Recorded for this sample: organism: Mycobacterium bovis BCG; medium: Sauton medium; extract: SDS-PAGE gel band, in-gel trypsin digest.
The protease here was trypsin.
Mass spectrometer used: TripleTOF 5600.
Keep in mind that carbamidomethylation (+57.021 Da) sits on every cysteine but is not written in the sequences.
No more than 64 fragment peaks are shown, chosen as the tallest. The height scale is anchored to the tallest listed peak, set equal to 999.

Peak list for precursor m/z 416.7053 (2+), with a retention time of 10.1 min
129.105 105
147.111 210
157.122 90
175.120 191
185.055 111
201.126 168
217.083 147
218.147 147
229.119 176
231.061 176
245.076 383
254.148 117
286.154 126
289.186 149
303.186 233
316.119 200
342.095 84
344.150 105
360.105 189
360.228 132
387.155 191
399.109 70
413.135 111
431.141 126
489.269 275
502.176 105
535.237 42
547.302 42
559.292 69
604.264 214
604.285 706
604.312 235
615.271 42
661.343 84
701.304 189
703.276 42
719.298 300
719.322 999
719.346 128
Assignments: 147.111: y1+ +K; 218.147: y2+ +A; 289.186: y3+ +A; 360.228: y4+ +A; 489.269: y5+ +E; 604.285: y6+ +D; 719.322: y7+ +D; 229.119: b2+ +LD; 344.150: b3+ +D; 615.271: b6+ +EAA; 701.304: y7-H2O+; 201.126: a2+; 217.083: internal DE-CO; 231.061: internal DD; 245.076: internal DE; 342.095: internal DDE-H2O; 360.105: internal DDE; 387.155: internal DEAA; 431.141: internal DDEA
Call: LDDEAAAK
Posterior probability: 99%
Mods: none
Monoisotopic mass: 831.3974 Da
Mass error: -1.6 ppm
Share of listed intensity explained: 64%
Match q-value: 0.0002
Neutral mass: 831.396 Da
Order taken from the database: none